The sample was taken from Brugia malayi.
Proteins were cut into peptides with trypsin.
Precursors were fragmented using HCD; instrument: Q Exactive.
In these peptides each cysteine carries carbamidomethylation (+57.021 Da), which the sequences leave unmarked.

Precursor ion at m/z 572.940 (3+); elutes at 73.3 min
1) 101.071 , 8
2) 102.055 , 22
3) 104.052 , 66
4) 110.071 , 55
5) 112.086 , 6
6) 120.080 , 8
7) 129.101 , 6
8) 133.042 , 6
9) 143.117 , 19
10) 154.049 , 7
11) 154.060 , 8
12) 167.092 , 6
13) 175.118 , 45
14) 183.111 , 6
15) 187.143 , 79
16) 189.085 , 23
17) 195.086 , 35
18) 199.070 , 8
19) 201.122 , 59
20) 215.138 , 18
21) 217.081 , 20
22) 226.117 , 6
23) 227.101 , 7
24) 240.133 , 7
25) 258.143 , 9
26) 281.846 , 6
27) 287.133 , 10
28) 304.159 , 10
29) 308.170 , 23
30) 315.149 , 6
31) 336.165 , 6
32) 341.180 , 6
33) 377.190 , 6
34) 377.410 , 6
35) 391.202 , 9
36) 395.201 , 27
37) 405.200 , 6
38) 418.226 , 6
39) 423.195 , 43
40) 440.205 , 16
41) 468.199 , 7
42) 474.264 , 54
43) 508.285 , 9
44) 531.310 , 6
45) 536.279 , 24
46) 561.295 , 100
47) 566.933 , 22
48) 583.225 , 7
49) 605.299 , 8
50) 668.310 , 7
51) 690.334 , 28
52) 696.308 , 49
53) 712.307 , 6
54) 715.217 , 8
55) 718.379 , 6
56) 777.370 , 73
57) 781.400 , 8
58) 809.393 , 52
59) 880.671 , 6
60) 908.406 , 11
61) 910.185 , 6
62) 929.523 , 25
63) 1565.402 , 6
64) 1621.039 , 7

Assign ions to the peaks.
y1 +R (175.118), y2 +E (304.159), y4 +GI (474.264), y5 +S (561.295), y6 +E (690.334), y7 +S (777.370), y8 +M (908.406), b4 (423.195), b5 +I (536.279), b6 +C (696.308), b7 +I (809.393), b7²⁺ (405.200), y2-NH3 (287.133), a2 (201.122), a3 (258.143), a4 (395.201), a5 (508.285), a6 (668.310), a7 (781.400), prec-H2O³⁺ (566.933), GH-CO internal (167.092), SE-CO internal (189.085), GH internal (195.086), SE-H2O internal (199.070), SE internal (217.081), LGH internal (308.170), GHIC internal (468.199), imm. E (102.055), imm. M (104.052), imm. H (110.071), imm. R-NH3 (112.086), imm. C(cam) (133.042)

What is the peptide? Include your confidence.
DLGHICIMSESGIER, confident

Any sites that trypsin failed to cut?
No, none.

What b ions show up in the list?
b4, b5, b6 and b7.

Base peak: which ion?
Peak m/z 561.295 -> y5: the last 5 residues (SGIER), charge 1+.